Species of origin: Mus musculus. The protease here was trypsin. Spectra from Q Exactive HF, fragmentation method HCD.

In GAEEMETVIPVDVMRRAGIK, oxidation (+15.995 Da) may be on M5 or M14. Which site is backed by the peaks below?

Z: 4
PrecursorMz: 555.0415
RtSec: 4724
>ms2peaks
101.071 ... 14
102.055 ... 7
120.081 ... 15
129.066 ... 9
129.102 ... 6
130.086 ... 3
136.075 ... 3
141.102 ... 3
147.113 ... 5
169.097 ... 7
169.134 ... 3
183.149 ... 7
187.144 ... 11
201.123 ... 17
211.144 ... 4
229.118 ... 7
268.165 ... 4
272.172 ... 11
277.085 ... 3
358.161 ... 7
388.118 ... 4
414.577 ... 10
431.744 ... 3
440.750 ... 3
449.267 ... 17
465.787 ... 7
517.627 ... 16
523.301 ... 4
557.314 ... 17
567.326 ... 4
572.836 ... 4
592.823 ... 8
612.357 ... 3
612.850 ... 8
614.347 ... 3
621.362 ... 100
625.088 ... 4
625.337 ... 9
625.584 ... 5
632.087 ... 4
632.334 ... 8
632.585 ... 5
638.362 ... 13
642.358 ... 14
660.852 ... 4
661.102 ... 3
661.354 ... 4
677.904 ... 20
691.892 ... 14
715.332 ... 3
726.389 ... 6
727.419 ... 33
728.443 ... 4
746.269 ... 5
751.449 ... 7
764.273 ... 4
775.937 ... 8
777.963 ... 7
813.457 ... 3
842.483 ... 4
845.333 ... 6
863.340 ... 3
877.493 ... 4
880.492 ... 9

Supporting ion data: y11³⁺ at 414.577, y11²⁺ at 621.362 and y12²⁺ at 677.904. Fit: M5, not M14. The answer is M5, corresponding to GAEEM(ox)ETVIPVDVMRRAGIK.

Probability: 99%
Peak annotations:
147.113	y1 +K
465.787	y8²⁺
523.301	y9²⁺ +D
572.836	y10²⁺ +V
621.362	y11²⁺ +P
414.577	y11³⁺
677.904	y12²⁺ +I
777.963	y14²⁺ +TV
842.483	y15²⁺ +E
129.066	b2 +GA
764.273	b7
863.340	b8 +V
129.102	y1-H2O
130.086	y1-NH3
612.357	y11-H2O²⁺
612.850	y11-NH3²⁺
746.269	b7-H2O
845.333	b8-H2O
101.071	a2
102.055	Imm-E